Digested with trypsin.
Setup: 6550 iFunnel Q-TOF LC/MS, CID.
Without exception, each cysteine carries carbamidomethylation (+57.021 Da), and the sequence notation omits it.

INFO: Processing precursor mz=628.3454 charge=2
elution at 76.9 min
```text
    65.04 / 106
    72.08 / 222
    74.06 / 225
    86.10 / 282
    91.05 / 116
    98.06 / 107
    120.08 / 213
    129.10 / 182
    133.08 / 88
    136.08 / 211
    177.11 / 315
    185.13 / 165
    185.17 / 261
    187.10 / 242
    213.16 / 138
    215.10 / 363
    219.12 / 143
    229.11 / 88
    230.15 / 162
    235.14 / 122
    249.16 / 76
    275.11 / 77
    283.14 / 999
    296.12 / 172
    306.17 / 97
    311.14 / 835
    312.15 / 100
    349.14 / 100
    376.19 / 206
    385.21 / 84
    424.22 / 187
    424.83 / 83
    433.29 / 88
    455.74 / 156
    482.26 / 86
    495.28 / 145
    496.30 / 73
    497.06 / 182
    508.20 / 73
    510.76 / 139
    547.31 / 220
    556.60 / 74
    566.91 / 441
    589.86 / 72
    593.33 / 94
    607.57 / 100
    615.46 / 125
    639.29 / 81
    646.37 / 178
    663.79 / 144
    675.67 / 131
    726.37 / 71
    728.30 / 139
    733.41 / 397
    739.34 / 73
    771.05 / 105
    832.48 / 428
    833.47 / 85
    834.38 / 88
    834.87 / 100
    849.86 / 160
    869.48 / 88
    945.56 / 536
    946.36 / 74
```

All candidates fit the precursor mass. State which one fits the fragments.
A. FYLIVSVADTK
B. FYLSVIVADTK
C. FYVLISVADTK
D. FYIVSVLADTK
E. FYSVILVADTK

D
Series b and y, matched ions: 4 for A, 5 for B, 3 for C, 7 for D and 3 for E.

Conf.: 0.90
Labelled peaks: 283.14 [a2], 311.14 [b2], 945.56 [y9], 832.48 [y8], 733.41 [y7], 86.10 [imm(L/I)], 185.17 [int(IV-CO)], 72.08 [imm(V)], 547.31 [y5], 120.08 [imm(F)], 136.08 [imm(Y)], 424.22 [b3], 129.10 [y1-H2O], 646.37 [y6], 185.13 [int(LA)], 230.15 [y2-H2O], 213.16 [int(IV)]